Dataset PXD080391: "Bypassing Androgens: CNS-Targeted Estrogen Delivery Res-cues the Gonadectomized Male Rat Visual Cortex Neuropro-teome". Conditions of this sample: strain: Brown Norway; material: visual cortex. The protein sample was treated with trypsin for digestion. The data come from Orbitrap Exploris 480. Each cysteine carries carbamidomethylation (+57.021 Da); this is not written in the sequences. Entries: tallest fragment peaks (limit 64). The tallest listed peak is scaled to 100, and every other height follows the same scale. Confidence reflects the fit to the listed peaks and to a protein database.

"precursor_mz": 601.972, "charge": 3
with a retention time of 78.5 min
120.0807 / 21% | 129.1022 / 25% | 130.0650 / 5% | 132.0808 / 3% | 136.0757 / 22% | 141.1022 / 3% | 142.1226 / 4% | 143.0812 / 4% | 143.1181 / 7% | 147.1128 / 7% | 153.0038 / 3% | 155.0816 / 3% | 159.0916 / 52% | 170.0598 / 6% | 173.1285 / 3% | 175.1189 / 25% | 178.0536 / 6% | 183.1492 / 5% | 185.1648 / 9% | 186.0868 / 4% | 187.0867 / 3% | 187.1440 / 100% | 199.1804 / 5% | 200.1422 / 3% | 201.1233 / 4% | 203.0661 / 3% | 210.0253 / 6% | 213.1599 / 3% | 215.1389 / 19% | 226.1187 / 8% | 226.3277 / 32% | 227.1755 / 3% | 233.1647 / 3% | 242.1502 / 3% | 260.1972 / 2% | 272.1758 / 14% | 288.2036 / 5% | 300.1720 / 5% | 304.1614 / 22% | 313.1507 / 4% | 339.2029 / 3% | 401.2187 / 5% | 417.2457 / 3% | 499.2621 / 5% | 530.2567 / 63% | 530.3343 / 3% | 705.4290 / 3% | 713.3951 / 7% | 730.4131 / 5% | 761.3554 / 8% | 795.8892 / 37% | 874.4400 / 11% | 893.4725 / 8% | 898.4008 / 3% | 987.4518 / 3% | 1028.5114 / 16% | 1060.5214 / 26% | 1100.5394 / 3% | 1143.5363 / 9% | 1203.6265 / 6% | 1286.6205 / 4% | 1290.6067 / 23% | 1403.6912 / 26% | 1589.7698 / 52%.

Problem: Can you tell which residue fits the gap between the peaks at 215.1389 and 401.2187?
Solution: The spacing of 186.0798 matches tryptophan (W), whose residue mass is 186.0793.

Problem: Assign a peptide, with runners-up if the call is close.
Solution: TLWLFDINRDPEER
Conf.: 99%

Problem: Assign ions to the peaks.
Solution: 175.1189 = y1, 304.1614 = y2, 530.2567 = y4, 1028.5114 = y8, 1143.5363 = y9, 1290.6067 = y10, 1403.6912 = y11, 1589.7698 = y12, 215.1389 = b2, 401.2187 = b3, 898.4008 = y7-NH3, 187.1440 = a2, 272.1758 = int. LW-CO, 300.1720 = int. LW, 499.2621 = int. DINR, 120.0807 = imm. F, 159.0916 = imm. W